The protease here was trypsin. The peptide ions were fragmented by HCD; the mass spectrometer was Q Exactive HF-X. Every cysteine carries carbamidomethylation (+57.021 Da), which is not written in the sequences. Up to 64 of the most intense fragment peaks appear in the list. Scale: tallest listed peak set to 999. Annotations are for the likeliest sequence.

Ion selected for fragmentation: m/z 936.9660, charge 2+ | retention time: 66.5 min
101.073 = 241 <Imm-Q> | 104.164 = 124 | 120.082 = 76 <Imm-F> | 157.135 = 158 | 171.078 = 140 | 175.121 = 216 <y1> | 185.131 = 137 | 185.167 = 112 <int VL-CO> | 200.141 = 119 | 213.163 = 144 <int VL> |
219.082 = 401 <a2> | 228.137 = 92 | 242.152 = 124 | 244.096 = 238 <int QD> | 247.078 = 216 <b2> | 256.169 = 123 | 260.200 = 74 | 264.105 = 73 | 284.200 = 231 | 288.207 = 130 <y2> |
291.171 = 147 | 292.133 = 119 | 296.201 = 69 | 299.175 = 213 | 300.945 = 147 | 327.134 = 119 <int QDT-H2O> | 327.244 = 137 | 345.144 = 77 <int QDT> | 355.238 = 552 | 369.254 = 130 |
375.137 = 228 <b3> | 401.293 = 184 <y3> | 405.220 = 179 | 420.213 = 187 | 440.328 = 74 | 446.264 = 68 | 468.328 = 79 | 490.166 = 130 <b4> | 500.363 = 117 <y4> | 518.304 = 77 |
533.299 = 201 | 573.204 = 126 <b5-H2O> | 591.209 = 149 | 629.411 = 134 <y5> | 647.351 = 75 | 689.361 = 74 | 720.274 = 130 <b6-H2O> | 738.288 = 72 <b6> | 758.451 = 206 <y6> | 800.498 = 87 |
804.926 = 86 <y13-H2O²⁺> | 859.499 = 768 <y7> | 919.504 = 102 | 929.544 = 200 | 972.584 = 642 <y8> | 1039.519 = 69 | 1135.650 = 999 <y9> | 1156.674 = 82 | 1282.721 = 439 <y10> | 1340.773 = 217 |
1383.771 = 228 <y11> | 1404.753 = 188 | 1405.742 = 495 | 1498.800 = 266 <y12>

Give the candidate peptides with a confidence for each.
DMQDTFYITEEVLLR
ID confidence: 99%
Alternatives: nothing close